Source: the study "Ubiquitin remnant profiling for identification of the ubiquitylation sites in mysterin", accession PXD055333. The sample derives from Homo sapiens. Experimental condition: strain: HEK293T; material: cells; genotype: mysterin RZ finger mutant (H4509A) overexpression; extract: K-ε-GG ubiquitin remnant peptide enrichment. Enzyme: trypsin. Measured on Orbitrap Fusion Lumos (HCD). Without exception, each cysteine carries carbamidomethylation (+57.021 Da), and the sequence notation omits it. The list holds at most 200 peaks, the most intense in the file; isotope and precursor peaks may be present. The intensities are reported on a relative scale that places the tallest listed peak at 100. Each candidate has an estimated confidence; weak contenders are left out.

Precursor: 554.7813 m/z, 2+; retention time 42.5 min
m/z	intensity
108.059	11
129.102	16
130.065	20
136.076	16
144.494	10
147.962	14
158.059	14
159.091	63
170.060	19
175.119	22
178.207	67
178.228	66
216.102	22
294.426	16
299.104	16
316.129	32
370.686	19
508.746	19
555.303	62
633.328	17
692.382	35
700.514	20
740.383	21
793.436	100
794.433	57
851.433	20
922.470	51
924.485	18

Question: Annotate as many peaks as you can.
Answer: 175.119 y1 | 692.382 y4 | 793.436 y5 | 922.470 y6 | 316.129 b2 | 159.091 imm W | 794.433 y5+i

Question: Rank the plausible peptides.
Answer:
* WETFQK[+114.0429]R: confident

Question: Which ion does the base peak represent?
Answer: The m/z 793.436 peak is y5, meaning the last 5 residues (TFQKR), charge 1+.

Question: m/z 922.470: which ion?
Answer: The peak at m/z 922.470 is y6: the last 6 residues (ETFQKR), charge 1+.

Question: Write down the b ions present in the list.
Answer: b2.